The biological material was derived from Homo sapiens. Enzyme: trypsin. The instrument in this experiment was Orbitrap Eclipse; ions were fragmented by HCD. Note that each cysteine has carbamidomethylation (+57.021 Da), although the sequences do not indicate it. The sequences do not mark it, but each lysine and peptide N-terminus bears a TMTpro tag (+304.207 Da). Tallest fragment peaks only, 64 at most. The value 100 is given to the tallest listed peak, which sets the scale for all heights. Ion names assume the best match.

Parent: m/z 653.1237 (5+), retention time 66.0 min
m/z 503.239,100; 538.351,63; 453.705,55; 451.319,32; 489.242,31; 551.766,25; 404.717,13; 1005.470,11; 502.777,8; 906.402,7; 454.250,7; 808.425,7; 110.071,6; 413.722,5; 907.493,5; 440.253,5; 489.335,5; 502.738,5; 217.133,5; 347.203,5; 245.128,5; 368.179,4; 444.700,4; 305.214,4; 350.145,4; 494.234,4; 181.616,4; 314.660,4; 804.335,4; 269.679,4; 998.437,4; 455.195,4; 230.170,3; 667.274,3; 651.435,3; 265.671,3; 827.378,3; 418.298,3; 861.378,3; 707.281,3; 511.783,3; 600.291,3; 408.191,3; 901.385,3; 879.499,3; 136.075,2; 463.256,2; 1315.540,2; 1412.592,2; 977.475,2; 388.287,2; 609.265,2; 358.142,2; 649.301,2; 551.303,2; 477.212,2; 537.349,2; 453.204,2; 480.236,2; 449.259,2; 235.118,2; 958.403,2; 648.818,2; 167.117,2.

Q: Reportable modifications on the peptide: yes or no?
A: Yes. Modification list: phosphorylation on S2.

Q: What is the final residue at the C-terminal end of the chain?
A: It is lysine (K).

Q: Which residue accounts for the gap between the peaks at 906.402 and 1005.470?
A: The gap amounts to 99.068; the matching residue is valine (V) at residue mass 99.068.

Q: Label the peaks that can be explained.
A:
- 503.24: b5++
- 538.35: y2+
- 453.71: b4++
- 451.32: y1+
- 551.77: b6++
- 404.72: b4-H3PO4++
- 1005.47: b5+
- 502.78: b6-H3PO4++
- 906.40: b4+
- 454.25: b5-H3PO4++
- 808.43: b4-H3PO4+
- 110.07: Imm-H
- 907.49: b5-H3PO4+
- 217.13: internal PF-CO
- 347.20: b3-H3PO4++
- 245.13: internal PF
- 444.70: b4-H2O++
- 305.21: intact tag
- 350.15: internal PDH
- 494.23: b5-H2O++
- 314.66: b2++
- 269.68: y2++
- 455.20: internal PPME
- 667.27: internal PPMEPD
- 651.44: y3+
- 265.67: b2-H3PO4++
- 827.38: b11++
- 707.28: internal PMEPDH
- 600.29: b7++
- 408.19: internal PFY
- 136.08: Imm-Y
- 977.48: a5+
- 609.27: internal PFYSN
- 358.14: internal PME
- 649.30: internal PPPPME
- 551.30: b7-H3PO4++
- 235.12: internal HP
- 648.82: b8++

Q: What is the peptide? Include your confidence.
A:
1. RS(+79.97)YDVPPPPMEPDHPFYSNISK (prob. 0.99)

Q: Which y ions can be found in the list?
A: y1, y2 and y3.

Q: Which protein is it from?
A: Probable phosphoglycerate mutase 4 (PGAM4, Q8N0Y7), residues 117 to 138; the same sequence is also encoded elsewhere (other genes: 1).

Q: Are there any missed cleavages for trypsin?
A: After R1; 1 in total.

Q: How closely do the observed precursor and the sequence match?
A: The m/z calculates to 653.1245, so the error is -1.3 ppm.